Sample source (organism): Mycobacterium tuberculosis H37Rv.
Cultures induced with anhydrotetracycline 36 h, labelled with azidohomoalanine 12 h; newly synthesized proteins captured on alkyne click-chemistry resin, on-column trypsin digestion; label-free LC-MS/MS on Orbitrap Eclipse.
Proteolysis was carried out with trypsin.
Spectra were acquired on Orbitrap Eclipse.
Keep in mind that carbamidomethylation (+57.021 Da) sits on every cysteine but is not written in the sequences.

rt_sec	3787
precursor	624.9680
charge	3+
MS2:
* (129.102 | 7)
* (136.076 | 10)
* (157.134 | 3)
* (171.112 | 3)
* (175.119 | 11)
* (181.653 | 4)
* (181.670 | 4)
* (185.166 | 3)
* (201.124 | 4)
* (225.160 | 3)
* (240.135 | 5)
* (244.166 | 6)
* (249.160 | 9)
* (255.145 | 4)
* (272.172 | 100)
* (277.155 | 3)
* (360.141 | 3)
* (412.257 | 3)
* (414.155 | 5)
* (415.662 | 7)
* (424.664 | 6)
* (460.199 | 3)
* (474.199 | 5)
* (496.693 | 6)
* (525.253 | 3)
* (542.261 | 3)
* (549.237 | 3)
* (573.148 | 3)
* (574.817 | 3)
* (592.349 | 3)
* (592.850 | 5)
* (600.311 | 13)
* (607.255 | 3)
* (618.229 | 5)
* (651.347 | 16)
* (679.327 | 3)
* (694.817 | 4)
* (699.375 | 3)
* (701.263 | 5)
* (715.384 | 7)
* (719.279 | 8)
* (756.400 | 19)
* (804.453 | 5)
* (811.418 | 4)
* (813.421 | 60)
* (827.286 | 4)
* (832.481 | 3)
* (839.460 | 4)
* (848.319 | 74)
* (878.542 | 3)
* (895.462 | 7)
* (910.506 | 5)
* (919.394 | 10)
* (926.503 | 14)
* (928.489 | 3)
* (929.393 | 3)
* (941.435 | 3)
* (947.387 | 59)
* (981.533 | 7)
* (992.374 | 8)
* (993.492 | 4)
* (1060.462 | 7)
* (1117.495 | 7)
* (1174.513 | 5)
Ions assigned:
ion	m/z
int IG	171.112
y1+	175.119
y2-NH3+	255.145
y2+	272.172
b6++	360.141
b7-H2O++	415.662
b7++	424.664
b8++	474.199
y5+	600.311
b5+	618.229
y6+	699.375
b6-H2O+	701.263
b6+	719.279
y7+	756.400
y8+	813.421
b7+	848.319
a8+	919.394
y9+	926.503
b8+	947.387
b9+	1060.462
b10+	1117.495
b11+	1174.513
Suggested sequence: CRADDTEVIGGVNVDPR
P(correct): 99%
Also possible: nothing close
Calculated mass: 1871.8796 Da
Mass error: +1.4 ppm
Explained intensity: 69%
Backbone bonds with an ion: 10 of 16
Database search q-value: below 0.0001
Order taken from the database: C1-D5, N13-D15